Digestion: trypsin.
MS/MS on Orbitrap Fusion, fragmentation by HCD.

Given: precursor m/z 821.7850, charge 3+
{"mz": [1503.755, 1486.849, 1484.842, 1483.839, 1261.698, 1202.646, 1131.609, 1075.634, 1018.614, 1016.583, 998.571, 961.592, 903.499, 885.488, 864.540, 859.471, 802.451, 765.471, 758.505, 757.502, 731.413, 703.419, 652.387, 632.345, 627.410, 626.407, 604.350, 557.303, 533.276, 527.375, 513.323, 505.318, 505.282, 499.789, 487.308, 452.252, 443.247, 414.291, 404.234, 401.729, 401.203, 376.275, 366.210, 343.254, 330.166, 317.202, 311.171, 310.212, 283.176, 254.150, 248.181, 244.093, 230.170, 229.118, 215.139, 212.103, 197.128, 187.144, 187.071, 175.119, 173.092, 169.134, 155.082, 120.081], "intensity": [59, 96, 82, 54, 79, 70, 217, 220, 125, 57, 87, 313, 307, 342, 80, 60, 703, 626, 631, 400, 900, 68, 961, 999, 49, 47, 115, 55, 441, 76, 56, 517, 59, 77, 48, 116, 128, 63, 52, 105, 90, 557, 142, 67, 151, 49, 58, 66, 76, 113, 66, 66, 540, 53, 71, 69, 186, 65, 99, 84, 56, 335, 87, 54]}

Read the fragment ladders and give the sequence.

In neutral form, the 3+ precursor at m/z 821.7850 has a mass of 2462.333 Da.

For the y series, read from the C-terminus and start from water plus a proton (19.018):
y1 376.275: +357.257 = K(+229.16)
y2 505.318: +129.043 = E
y3 652.387: +147.069 = F
y4 765.471: +113.084 = L/I
y5 864.540: +99.069 = V
y6 961.592: +97.052 = P
y7 1018.614: +57.022 = G
y8 1075.634: +57.020 = G
y(n) 1261.698: +186.064 = maybe W, or A + D, or E + G; order not shown
Between the last y ion and the whole peptide (MH+): 1201.64 = residues left unassigned

b ions, from the N-terminus, starting at a proton (1.007):
b1 317.202: +316.195 = S with the terminal +229.16
b2 404.234: +87.032 = S
b3 533.276: +129.042 = E
b4 632.345: +99.069 = V
b5 731.413: +99.068 = V
b6 802.451: +71.038 = A
b7 903.499: +101.048 = T
b8 1016.583: +113.084 = L/I
b9 1131.609: +115.026 = D
b10 1202.646: +71.037 = A

Reading, N- to C-terminus: (tmt)-SSEVVATLDA{186.064}GGPVLFEK(tmt) (unresolved stretches are given as masses). L = Leu or Ile.

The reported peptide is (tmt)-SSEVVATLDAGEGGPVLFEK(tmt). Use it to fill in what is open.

The gap of 186.064 is GE, calculated 186.064.
Peptide mass: 2462.331 Da (calculated).

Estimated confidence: 0.99
Fragment assignments:
632.345: b4+
652.387: y3+
731.413: b5+
802.451: b6+
765.471: y4+
376.275: y1+
230.170: tag ion
505.318: y2+
533.276: b3+
885.488: b7-H2O+
169.134: int. PV-CO
961.592: y6+
903.499: b7+
1075.634: y8+
1131.609: b9+
197.128: int. PV
330.166: int. TLD
1018.614: y7+
604.350: a4+
254.150: int. GPV
187.071: int. DA
401.203: int. ATLD
155.082: int. GP
998.571: b8-H2O+
864.540: y5+
1261.698: y10+
215.139: int. TL
1202.646: b10+
212.103: int. GGP
703.419: a5+
310.212: int. PVL
244.093: int. DAG
187.144: int. TL-CO
505.282: a3+
311.171: int. GGPV
1016.583: b8+
173.092: int. AT
120.081: F immonium
229.118: int. EV
404.234: b2+
317.202: b1+
487.308: y2-H2O+